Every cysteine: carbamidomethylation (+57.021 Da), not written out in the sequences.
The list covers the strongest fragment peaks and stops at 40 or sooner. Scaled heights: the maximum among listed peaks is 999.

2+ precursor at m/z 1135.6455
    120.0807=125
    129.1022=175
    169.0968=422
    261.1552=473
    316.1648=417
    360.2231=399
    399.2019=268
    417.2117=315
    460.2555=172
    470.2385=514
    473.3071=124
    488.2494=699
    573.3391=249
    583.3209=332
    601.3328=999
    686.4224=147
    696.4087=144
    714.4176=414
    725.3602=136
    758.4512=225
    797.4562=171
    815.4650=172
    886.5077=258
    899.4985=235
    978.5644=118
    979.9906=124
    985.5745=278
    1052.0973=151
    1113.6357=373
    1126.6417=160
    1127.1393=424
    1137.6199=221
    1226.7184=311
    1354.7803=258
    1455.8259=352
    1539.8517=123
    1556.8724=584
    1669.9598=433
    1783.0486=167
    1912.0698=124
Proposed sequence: PAFTALLTTQLQVQREIVNK - 0.99
Modified residues: none; Molecular formula: C102H172N28O30; Explained intensity: 93%; Protein match: Cysteine-rich secretory protein 2 (CRISP2, P16562); Residues: 24-43; Protein's organism: Homo sapiens; Measured neutral mass: 2269.276 Da
Peak assignments:
| m/z | ion |
|---|---|
| 120.0807 | imm F |
| 129.1022 | y1-18 |
| 169.0968 | b2 |
| 261.1552 | y2 |
| 316.1648 | b3 |
| 360.2231 | y3 |
| 399.2019 | b4-18 |
| 417.2117 | b4 |
| 460.2555 | a5 |
| 470.2385 | b5-18 |
| 473.3071 | y4 |
| 488.2494 | b5 |
| 573.3391 | a6 |
| 583.3209 | b6-18 |
| 601.3328 | b6 |
| 686.4224 | a7 |
| 696.4087 | b7-18 |
| 714.4176 | b7 |
| 758.4512 | y6 |
| 797.4562 | b8-18 |
| 815.4650 | b8 |
| 886.5077 | y7 |
| 899.4985 | b16^2 |
| 985.5745 | y8 |
| 1113.6357 | y9 |
| 1126.6417 | parent-18^2 |
| 1127.1393 | parent-17^2 |
| 1226.7184 | y10 |
| 1354.7803 | y11 |
| 1455.8259 | y12 |
| 1539.8517 | y13-17 |
| 1556.8724 | y13 |
| 1669.9598 | y14 |
| 1783.0486 | y15 |

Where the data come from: Origin (species): Homo sapiens. Peptides were fragmented with HCD.